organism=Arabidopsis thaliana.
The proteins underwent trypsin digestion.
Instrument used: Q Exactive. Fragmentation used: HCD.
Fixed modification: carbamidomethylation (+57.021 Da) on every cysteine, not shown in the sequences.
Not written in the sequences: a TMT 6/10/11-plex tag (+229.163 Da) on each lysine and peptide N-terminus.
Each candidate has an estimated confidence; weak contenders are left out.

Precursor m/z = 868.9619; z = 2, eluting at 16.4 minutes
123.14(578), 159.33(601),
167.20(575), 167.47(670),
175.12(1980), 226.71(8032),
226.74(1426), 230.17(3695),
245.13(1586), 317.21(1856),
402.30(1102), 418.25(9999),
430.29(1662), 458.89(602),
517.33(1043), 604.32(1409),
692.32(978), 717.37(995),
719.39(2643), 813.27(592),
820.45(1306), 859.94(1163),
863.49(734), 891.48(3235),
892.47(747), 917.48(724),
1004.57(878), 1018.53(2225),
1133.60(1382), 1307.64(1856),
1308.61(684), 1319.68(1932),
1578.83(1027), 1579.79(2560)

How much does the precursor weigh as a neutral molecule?
1735.909 Da, found by subtracting 1.00728 from the m/z and multiplying the difference by 2.

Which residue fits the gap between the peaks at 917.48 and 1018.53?
gap=101.05; residue=threonine (T); residue mass=101.05

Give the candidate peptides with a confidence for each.
SLSSDTALEADGVSR
Conf.: 0.99

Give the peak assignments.
y1 at 175.12; intact tag at 230.17; y2-NH3 at 245.13; b1 at 317.21; a2 at 402.30; y4 at 418.25; b2 at 430.29; b3 at 517.33; y6 at 604.32; b5 at 719.39; b6 at 820.45; p-H2O++ at 859.94; a7 at 863.49; b7 at 891.48; y9 at 917.48; b8 at 1004.57; y10 at 1018.53; b9 at 1133.60; y13 at 1307.64; b11 at 1319.68

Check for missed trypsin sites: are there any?
No.

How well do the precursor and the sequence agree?
Compared with the calculated m/z (868.9468), the error amounts to +17.3 ppm.